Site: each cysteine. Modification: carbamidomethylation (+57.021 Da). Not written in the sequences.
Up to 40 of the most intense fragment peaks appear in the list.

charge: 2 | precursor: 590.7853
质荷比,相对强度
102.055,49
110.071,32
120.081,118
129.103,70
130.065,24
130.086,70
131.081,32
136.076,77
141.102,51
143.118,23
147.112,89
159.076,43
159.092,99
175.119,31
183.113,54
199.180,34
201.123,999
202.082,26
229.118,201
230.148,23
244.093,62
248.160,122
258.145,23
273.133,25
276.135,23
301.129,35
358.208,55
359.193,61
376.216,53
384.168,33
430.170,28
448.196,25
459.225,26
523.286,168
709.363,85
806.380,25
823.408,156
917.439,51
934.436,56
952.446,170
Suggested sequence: DLENWFQTK, probability 0.99
Mods: none; Elemental formula: C54H77N13O17; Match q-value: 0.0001; Taxon: Danio rerio; Observed mass: 1179.556 Da; Order not shown by the fragments: D1-L2
Fragment annotation:
immonium E 102.055
immonium F 120.081
y(1)-H2O 129.103
y(1)-NH3 130.086
y(1) 147.112
immonium W 159.092
a(2) 201.123
b(2) 229.118
y(2)-H2O 230.148
EN internal 244.093
y(2) 248.160
NW-CO internal 273.133
FQ internal 276.135
NW internal 301.129
y(3)-H2O 358.208
y(3)-NH3 359.193
y(3) 376.216
ENW internal 430.170
NWF internal 448.196
y(4) 523.286
y(5) 709.363
y(6)-NH3 806.380
y(6) 823.408
y(7)-H2O 934.436
y(7) 952.446

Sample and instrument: Biological source: Danio rerio. Experimental condition: material: larval heads. The peptides come from proteins digested with trypsin. Spectrometer: Q Exactive. Processing: isotope clusters collapsed and converted to charge 1; other peaks left as measured.